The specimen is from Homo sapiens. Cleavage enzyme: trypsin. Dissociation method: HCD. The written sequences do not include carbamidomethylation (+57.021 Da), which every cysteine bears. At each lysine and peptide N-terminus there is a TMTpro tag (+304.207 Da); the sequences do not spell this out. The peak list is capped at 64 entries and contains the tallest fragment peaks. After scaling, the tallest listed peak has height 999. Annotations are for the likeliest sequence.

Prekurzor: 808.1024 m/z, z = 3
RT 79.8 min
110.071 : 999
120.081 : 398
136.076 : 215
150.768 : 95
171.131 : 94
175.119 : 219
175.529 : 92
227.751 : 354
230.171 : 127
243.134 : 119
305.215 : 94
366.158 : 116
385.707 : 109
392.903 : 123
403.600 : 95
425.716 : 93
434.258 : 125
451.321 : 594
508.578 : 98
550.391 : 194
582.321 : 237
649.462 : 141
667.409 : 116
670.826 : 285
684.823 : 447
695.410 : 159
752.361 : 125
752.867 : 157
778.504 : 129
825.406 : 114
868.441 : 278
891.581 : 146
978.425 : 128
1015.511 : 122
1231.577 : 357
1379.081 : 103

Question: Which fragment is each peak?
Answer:
* 110.071 = immonium H
* 451.321 = y1
* 684.823 = b9++
* 120.081 = immonium F
* 1231.577 = b8
* 868.441 = b5
* 136.076 = immonium Y
* 550.391 = y2
* 891.581 = y5
* 649.462 = y3
* 778.504 = y4
* 434.258 = b1
* 1015.511 = b6
* 243.134 = int IE
* 305.215 = whole tag

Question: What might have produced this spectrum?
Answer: EFGTEFTDHYIEVVK - 0.99

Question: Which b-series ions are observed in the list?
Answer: b1, b5, b6, b8 and b9.

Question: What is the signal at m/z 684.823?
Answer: m/z 684.823 represents b9++, namely the first 9 residues (EFGTEFTDH), charge 2+.

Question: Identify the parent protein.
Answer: Atypical kinase COQ8B, mitochondrial (COQ8B, Q96D53), residues 392 to 406.